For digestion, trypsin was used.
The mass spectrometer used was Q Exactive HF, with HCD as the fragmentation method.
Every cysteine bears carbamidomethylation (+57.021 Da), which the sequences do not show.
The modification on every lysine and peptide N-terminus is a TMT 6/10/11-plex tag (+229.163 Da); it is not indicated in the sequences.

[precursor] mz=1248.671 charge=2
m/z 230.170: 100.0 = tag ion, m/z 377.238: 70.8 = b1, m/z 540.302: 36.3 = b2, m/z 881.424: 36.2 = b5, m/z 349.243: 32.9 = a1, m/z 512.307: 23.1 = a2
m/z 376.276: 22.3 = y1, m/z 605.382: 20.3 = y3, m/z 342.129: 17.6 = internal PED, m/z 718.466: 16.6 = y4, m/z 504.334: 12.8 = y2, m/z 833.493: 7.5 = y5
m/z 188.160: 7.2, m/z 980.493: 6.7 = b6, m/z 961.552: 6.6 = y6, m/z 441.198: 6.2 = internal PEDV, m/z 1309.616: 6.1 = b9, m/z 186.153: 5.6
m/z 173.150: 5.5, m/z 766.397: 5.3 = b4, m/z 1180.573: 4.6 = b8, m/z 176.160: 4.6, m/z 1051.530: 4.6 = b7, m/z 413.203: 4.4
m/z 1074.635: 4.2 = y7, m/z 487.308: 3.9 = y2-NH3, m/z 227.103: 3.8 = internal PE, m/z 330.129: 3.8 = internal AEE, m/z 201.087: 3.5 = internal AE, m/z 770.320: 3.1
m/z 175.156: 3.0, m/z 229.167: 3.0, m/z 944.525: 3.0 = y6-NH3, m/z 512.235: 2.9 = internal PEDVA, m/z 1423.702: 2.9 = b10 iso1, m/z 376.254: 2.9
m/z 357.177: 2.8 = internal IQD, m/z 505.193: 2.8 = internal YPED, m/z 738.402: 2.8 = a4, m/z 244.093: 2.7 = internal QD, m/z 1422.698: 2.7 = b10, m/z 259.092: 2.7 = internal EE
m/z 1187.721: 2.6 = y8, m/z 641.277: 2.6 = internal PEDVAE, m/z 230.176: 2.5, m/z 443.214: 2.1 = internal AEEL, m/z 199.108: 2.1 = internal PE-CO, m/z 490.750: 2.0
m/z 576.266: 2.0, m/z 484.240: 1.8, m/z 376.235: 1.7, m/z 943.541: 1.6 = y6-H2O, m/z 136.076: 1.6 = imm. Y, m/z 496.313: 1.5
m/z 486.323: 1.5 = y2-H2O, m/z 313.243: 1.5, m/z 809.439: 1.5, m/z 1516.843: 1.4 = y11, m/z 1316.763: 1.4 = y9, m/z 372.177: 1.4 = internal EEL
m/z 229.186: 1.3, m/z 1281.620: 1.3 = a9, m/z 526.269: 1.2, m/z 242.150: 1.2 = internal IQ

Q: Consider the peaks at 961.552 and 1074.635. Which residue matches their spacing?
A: The interval measures 113.083 and matches leucine or isoleucine (L/I), residue mass 113.084.

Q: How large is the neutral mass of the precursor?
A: Mass (neutral) 2495.327 Da, computed as (m/z − 1.00728) × 2.

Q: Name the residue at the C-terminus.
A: K (lysine).

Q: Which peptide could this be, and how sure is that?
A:
1. FYPEDVAEELIQDITQK, confident

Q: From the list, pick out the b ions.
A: b1, b2, b4, b5, b6, b7, b8, b9 and b10.

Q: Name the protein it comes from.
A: Ezrin (EZR, P15311), residues 84 to 100.

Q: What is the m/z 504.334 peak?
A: m/z 504.334: y2, the last 2 residues (QK), charge 1+.